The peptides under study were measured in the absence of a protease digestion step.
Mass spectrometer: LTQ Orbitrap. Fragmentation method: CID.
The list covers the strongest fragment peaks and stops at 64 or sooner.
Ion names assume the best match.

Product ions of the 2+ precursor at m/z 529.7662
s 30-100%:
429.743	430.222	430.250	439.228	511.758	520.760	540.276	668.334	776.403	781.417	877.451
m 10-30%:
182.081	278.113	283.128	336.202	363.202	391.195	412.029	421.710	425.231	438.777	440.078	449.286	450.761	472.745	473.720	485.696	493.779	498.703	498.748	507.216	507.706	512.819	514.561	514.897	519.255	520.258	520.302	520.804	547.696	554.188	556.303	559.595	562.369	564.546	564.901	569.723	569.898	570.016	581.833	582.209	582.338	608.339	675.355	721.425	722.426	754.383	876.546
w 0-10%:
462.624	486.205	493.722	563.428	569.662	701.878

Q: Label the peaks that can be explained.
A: [(182.081, "y1"), (278.113, "b3"), (283.128, "y2"), (363.202, "a4"), (391.195, "b4"), (430.222, "b8-18^2+"), (439.228, "b8^2+"), (472.745, "y7^2+"), (519.255, "b5"), (520.760, "precursor-18^2+"), (540.276, "y4"), (668.334, "y5"), (675.355, "b6"), (776.403, "b7"), (781.417, "y6"), (877.451, "b8")]

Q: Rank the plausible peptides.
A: GGYLQRTTY - 99%
Probably co-isolated: VVHLIKNAY/2 at m/z 528.81, with b3 336.202, b4 449.286, b5 562.369, y5 608.339, y6 721.425